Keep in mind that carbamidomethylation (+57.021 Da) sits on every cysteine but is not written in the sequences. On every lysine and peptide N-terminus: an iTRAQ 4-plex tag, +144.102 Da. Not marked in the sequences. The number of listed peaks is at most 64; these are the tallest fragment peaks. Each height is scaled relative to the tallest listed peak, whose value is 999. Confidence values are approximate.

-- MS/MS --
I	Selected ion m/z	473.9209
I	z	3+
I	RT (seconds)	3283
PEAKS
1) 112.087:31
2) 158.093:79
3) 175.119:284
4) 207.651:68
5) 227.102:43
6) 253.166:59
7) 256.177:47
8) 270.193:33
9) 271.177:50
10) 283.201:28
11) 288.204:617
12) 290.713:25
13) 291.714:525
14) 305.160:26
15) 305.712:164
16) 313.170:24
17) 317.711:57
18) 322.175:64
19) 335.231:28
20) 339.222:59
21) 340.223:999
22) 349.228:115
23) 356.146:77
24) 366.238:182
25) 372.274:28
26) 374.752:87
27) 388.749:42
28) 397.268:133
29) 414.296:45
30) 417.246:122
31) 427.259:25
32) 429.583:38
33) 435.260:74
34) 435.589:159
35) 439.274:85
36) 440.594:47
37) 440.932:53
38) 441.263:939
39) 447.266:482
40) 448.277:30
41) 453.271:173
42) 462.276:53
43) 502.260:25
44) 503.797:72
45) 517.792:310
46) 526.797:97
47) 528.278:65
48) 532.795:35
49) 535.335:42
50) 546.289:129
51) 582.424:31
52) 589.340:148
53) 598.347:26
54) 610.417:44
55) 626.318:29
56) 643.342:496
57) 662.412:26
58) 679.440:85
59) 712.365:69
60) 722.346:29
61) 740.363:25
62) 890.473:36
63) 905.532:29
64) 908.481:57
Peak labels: 112.087 Imm-R-NH3; 158.093 y1-NH3; 175.119 y1; 207.651 b2++; 227.102 int(PE); 256.177 b3++; 270.193 y2-H2O; 271.177 y2-NH3; 288.204 y2; 305.712 b4++; 313.170 y5-H2O++; 322.175 y5++; 340.223 b5-H3PO4++; 356.146 int(PEE); 388.749 b6-H3PO4++; 397.268 b2-NH3; 414.296 b2; 417.246 y3; 441.263 parent-H3PO4+++; 453.271 b7-H3PO4++; 502.260 b7++; 517.792 b8-H3PO4++; 528.278 y4-H2O; 532.795 y9-H3PO4++; 546.289 y4; 582.424 a4; 610.417 b4; 626.318 y5-NH3; 643.342 y5; 679.440 b5-H3PO4; 712.365 y6-H3PO4; 905.532 b7-H3PO4; 908.481 y8-H3PO4
Putative peptide: LRPVS(+79.97)PEEIR [0.99]
Molecular formula: C56[13C]3H103N17[15N]O20P
Calculated monoisotopic mass: 1418.7405 Da
Bond coverage: 8 of 9
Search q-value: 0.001
Protein match: Protein spire homolog 1 (SPIRE1, Q08AE8)
Protein positions: 383-392
Residues whose order the peaks leave open: L1-R2

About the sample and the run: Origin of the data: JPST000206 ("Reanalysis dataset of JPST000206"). The biological source of the sample is Homo sapiens. Experimental condition: strain: HCT116; material: cells; extract: IMAC phosphopeptide enrichment; itraq mix: metastatic clone (116, 117) and non-metastatic parent clone (114, 115). Enzymatic digestion was performed using trypsin. Mass spectrometer used: LTQ Orbitrap Velos.